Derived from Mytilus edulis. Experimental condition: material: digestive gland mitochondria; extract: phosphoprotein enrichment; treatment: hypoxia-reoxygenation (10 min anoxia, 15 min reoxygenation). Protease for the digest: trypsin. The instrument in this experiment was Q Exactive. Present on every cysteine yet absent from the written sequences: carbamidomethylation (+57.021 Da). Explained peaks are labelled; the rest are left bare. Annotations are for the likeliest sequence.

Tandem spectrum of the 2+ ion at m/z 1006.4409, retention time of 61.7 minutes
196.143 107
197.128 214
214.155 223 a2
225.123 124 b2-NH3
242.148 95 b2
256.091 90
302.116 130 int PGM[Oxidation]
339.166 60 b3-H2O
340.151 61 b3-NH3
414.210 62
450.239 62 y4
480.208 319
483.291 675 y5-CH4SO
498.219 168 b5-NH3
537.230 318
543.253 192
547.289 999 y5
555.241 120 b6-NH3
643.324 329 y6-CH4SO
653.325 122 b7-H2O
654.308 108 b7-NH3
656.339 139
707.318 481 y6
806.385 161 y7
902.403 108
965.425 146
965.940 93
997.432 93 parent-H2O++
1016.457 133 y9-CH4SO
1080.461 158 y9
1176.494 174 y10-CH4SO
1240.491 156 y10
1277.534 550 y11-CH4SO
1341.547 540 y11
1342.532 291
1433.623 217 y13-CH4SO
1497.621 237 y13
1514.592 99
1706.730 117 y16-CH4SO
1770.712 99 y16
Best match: QLDGTGVTCNCVCPGM[Oxidation]VK
Chance of being right: 99%
Lower-ranked matches: none
Modified residues: oxidation on M16
Calculated mass: 2010.8631 Da
Error: +2.0 ppm
Bond coverage: 9 of 17
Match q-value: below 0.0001
Source protein: Uncharacterized protein (MEDL_12583, A0A8S3QXK3)
Location: 209-226
Organism: Mytilus edulis
Precursor neutral mass: 2010.867 Da
Order not fixed by the main ion series: Q1-L2, D3-T5, G6-V7, N10-C11, G15-K18